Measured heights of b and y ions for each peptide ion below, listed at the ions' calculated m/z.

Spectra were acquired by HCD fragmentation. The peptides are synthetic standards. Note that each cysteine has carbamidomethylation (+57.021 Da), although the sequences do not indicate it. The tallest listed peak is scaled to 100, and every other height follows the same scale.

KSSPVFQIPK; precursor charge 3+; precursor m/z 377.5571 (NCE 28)
MZ=147.113|INT=26 y1
MZ=216.134|INT=3 b2
MZ=244.166|INT=100 y2
MZ=250.147|INT=2 b5++
MZ=303.166|INT=23 b3
MZ=316.692|INT=6 y5++
MZ=323.682|INT=2 b6++
MZ=357.250|INT=21 y3
MZ=400.219|INT=37 b4
MZ=485.308|INT=18 y4
MZ=632.377|INT=49 y5
MZ=731.445|INT=2 y6

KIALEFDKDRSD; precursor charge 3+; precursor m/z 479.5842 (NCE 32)
MZ=134.045|INT=2 y1
MZ=221.077|INT=2 y2
MZ=242.186|INT=5 b2
MZ=278.179|INT=1 b5++
MZ=310.654|INT=17 y5++
MZ=313.223|INT=2 b3
MZ=368.167|INT=10 y6++
MZ=377.178|INT=15 y3
MZ=426.307|INT=5 b4
MZ=441.701|INT=32 y7++
MZ=492.205|INT=30 y4
MZ=506.223|INT=23 y8++
MZ=530.787|INT=1 b9++
MZ=555.350|INT=7 b5
MZ=562.765|INT=33 y9++
MZ=598.283|INT=100 y10++
MZ=620.300|INT=25 y5
MZ=654.825|INT=52 y11++
MZ=702.419|INT=1 b6
MZ=735.327|INT=24 y6
MZ=817.445|INT=2 b7
MZ=882.395|INT=22 y7
MZ=1011.438|INT=17 y8
MZ=1124.522|INT=6 y9
MZ=1195.559|INT=2 y10

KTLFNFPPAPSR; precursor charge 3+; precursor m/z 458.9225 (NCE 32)
MZ=175.119|INT=10 y1
MZ=180.106|INT=2 y3++
MZ=230.150|INT=1 b2
MZ=262.151|INT=1 y2
MZ=264.150|INT=11 y5++
MZ=302.676|INT=1 b5++
MZ=312.677|INT=29 y6++
MZ=343.234|INT=3 b3
MZ=359.204|INT=16 y3
MZ=376.211|INT=1 b6++
MZ=424.737|INT=1 b7++
MZ=430.241|INT=10 y4
MZ=473.263|INT=1 b8++
MZ=490.302|INT=4 b4
MZ=527.294|INT=100 y5
MZ=604.345|INT=10 b5
MZ=624.346|INT=30 y6
MZ=751.414|INT=15 b6
MZ=771.415|INT=1 y7
MZ=885.458|INT=1 y8

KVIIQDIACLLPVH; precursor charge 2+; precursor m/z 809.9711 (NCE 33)
MZ=156.077|INT=92 y1
MZ=228.171|INT=8 b2
MZ=255.145|INT=7 y2
MZ=341.255|INT=16 b3
MZ=352.198|INT=100 y3
MZ=405.758|INT=1 b7++
MZ=441.276|INT=1 b8++
MZ=454.339|INT=9 b4
MZ=465.282|INT=11 y4
MZ=521.292|INT=2 b9++
MZ=577.834|INT=1 b10++
MZ=578.366|INT=3 y5
MZ=582.397|INT=4 b5
MZ=634.376|INT=1 b11++
MZ=682.902|INT=1 b12++
MZ=697.424|INT=8 b6
MZ=738.397|INT=5 y6
MZ=809.434|INT=12 y7
MZ=881.545|INT=5 b8
MZ=922.518|INT=4 y8
MZ=1037.545|INT=7 y9
MZ=1041.576|INT=7 b9
MZ=1154.660|INT=9 b10
MZ=1165.603|INT=6 y10
MZ=1267.744|INT=11 b11
MZ=1278.688|INT=6 y11
MZ=1364.797|INT=1 b12
MZ=1391.771|INT=4 y12
MZ=1463.865|INT=1 b13
MZ=1490.840|INT=1 y13

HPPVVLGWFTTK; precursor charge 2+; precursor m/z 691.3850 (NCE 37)
MZ=147.113|INT=29 y1
MZ=235.119|INT=100 b2
MZ=248.160|INT=36 y2
MZ=349.208|INT=24 y3
MZ=496.277|INT=15 y4
MZ=530.309|INT=4 b5
MZ=574.329|INT=4 y10++
MZ=622.856|INT=17 y11++
MZ=643.393|INT=4 b6
MZ=700.414|INT=13 b7
MZ=739.377|INT=18 y6
MZ=852.461|INT=19 y7
MZ=886.493|INT=11 b8
MZ=951.530|INT=16 y8
MZ=1033.562|INT=4 b9
MZ=1050.598|INT=8 y9
MZ=1147.651|INT=16 y10
MZ=1244.704|INT=7 y11